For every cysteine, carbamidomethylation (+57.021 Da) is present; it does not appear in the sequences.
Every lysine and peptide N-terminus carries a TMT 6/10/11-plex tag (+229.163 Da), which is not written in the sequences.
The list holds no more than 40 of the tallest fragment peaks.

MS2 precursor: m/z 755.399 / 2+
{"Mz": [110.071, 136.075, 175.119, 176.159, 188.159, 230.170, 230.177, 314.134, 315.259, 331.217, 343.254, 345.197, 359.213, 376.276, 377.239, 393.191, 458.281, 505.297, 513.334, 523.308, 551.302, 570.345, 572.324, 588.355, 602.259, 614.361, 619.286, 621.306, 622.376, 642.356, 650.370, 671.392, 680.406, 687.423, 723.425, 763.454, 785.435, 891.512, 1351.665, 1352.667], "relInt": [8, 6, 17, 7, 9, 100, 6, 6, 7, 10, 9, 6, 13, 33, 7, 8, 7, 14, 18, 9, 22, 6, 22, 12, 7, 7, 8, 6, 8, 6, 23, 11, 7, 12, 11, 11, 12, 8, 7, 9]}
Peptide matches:
1. TGYVLQPESMR (secure)
Mods: only the fixed ones; Chemical formula: C63[13C]4H109N16[15N]O20S; Share of listed intensity explained: 47%; Order not shown by the fragments: G2-Y3, P7-E8, S9-M10
Fragment assignments: 136.08 is imm(Y), 175.12 is y1, 230.17 is cleaved tag, 314.13 is internal PES, 331.22 is b1, 393.19 is y3, 523.31 is a3, 551.30 is b3, 602.26 is y5-NH3, 619.29 is y5, 622.38 is a4, 650.37 is b4, 763.45 is b5, 891.51 is b6

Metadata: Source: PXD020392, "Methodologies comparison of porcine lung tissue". Source species: Sus scrofa domesticus. Sample conditions: material: lung tissue; tmt mix: control and hydrogen sulfide inhalation lung samples; fraction: fraction 4. The digestion used trypsin. MS2 spectra: HCD, acquired on Orbitrap Fusion Lumos.